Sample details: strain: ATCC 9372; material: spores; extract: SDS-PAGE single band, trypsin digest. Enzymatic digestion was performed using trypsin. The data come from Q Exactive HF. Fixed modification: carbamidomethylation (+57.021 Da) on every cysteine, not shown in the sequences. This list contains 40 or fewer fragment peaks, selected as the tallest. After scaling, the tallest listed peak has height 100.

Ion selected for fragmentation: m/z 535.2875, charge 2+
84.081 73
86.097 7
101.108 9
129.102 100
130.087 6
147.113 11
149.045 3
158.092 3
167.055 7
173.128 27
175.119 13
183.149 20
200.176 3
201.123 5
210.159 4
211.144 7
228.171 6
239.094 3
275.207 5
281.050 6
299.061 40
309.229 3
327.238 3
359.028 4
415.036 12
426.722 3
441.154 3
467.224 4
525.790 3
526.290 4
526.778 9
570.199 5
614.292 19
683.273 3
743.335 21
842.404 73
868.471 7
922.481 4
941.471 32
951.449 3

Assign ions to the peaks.
175.119: y1 +R; 467.224: y3 +YE; 614.292: y4 +F; 743.335: y5 +E; 842.404: y6 +V; 941.471: y7 +V; 228.171: b2 +KV; 327.238: b3 +V; 158.092: y1-NH3; 210.159: b2-H2O; 211.144: b2-NH3; 309.229: b3-H2O; 101.108: a1; 200.176: a2; 526.778: parent-NH3 2+; 84.081: imm K-NH3

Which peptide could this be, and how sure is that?
KVVEFYER
Chance of being right: 0.99
Other possibilities: none close

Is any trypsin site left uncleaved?
Number missed: 1, directly after K1.

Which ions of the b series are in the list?
b2 and b3.

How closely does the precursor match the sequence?
Referenced to the computed m/z of 535.2875, the error is 0.0 ppm.

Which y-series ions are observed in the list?
y1, y3, y4, y5, y6 and y7.